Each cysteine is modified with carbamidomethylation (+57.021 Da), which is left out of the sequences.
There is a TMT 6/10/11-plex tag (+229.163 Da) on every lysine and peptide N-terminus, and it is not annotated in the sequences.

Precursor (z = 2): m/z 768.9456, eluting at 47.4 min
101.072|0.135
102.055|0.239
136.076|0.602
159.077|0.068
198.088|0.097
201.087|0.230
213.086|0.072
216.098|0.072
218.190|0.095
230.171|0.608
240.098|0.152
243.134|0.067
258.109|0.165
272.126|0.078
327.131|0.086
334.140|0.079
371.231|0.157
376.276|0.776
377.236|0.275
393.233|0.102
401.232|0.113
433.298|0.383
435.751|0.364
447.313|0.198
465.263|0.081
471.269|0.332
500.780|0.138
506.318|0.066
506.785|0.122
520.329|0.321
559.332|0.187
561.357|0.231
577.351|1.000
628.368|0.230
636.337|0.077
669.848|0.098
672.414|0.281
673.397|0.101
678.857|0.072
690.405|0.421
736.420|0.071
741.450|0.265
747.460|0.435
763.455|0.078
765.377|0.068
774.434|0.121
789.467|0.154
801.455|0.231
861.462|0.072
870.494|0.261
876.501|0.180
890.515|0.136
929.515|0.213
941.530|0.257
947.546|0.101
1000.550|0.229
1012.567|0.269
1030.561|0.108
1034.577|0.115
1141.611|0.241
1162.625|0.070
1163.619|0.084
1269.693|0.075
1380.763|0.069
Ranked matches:
1. YLGLSPWDK | strong
Modified residues: only the fixed ones
Calculated monoisotopic mass: 1535.8754 Da
Intensity explained: 19%
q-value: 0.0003
Measured neutral mass: 1535.877 Da
Residues whose order the peaks leave open: G3-L4, P6-D8
Fragment ions:
mz,ion
136.08,immonium Y
230.17,tag ion
376.28,y1
393.23,b1
506.32,b2
763.46,b5
774.43,y4
861.46,y5
Likely interfering peptide: FPPGLEAAEQSAEGLGSGK [z=3] - y2 433.30, y3 520.33, y4 577.35, b4 628.37, b5 741.45, y6 747.46, b6 870.49, y7 876.50, b7 941.53, b8 1012.57, b9 1141.61, y10 1162.63

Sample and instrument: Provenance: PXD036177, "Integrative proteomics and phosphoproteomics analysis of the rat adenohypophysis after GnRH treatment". The sample is from Rattus norvegicus. Protein cleavage by trypsin. The peptide ions were fragmented by HCD; the mass spectrometer was Q Exactive HF.